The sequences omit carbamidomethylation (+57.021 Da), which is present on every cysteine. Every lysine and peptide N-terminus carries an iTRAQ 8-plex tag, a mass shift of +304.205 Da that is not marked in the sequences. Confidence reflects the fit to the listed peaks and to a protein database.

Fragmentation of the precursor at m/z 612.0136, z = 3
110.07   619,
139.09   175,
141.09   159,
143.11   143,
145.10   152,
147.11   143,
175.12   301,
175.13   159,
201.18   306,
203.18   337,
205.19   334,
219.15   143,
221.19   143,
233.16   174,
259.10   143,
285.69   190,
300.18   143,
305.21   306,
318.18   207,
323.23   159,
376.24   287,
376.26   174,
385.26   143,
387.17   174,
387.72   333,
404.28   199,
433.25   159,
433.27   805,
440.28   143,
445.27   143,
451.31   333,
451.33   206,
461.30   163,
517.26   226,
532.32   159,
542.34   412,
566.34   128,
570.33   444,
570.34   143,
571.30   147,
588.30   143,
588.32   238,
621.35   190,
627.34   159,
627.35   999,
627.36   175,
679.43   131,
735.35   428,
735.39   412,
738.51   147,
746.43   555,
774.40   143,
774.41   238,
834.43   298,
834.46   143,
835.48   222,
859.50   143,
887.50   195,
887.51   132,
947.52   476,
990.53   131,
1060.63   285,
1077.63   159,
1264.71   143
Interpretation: AGHGFLLVFAINDR
Posterior probability: 99%
Chemical formula: C78[13C]7H132N23[15N]O21
Precursor error: -0.8 ppm
Intensity explained: 40%
Backbone bonds with an ion: 8 of 13
Protein's organism: Felis catus
Measured neutral mass: 1833.019 Da
Stretches of unproven order: A1-G2, V8-F9, A10-D13
Identified fragments: y1 175.12; y5 588.30; y7 834.43; y8 947.52; y9 1060.63; y11 1264.71; b2 433.27; b3 570.33; b4 627.35; b5 774.41; b5^2 387.72; b6 887.50; y3-NH3 387.17; a3 542.34; a6 859.50; imm(H) 110.07; intact tag 305.21

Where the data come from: The sample was taken from Felis catus. Experimental condition: time: 7 days post-infection. Proteolysis was carried out with trypsin. The spectra were recorded on TripleTOF 5600.